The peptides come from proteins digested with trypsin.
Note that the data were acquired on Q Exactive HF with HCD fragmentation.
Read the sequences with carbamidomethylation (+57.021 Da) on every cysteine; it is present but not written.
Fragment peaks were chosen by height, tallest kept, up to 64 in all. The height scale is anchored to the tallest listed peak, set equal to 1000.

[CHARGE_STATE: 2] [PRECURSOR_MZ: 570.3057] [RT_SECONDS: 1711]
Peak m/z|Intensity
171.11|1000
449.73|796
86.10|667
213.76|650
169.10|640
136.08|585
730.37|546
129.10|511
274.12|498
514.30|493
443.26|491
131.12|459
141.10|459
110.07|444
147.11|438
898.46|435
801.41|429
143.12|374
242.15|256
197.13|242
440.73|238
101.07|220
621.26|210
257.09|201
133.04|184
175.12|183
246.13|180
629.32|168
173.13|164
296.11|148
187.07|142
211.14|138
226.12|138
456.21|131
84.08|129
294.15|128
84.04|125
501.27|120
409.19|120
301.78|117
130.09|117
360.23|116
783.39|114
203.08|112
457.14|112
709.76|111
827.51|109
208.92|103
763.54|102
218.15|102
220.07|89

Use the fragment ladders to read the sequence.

Precursor neutral mass is 1138.597 Da (m/z 570.3057, charge state 2+).

Start at 19.018 (water plus a proton) and follow the y series from the C-terminus:
y1 147.11: +128.09 = K
y2 218.15: +71.04 = A
y4 443.26: +225.11 = possibly P + Q (order not shown)
y5 514.30: +71.04 = A
y6 629.32: +115.02 = D
y7 730.37: +101.05 = T
y8 801.41: +71.04 = A
y9 898.46: +97.05 = P
Last y ion to MH+: 241.14 = possibly L/I + Q (order not shown)

b series from the N-terminal end, starting value H+ (1.007):
b2 171.11: +170.10 = possibly A + V, or G + L/I (order not shown)
b3 242.15: +71.04 = A

Combined: [170.10 Da]APATDA[225.11 Da]AK. These steps give only the mass of each gap.

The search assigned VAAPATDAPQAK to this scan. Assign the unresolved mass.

Gap 170.10 -> VA (170.106)
Gap 225.11 -> PQ (225.111)
Its calculated mass is 1138.598 Da, and the precursor gives 1138.597.

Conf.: confident
Fragment matches: 84.04: immonium Q-NH3 | 84.08: immonium K-NH3 | 101.07: immonium Q | 129.10: y_1-H2O | 130.09: y_1-NH3 | 141.10: internal AP-CO | 143.12: a_2 | 147.11: y_1 | 169.10: internal AP | 171.11: b_2 | 187.07: internal DA | 218.15: y_2 | 226.12: internal PQ | 242.15: b_3 | 440.73: y_9-H2O²⁺ | 443.26: y_4 | 449.73: y_9²⁺ | 456.21: internal PATDA | 514.30: y_5 | 629.32: y_6 | 730.37: y_7 | 783.39: y_8-H2O | 801.41: y_8 | 898.46: y_9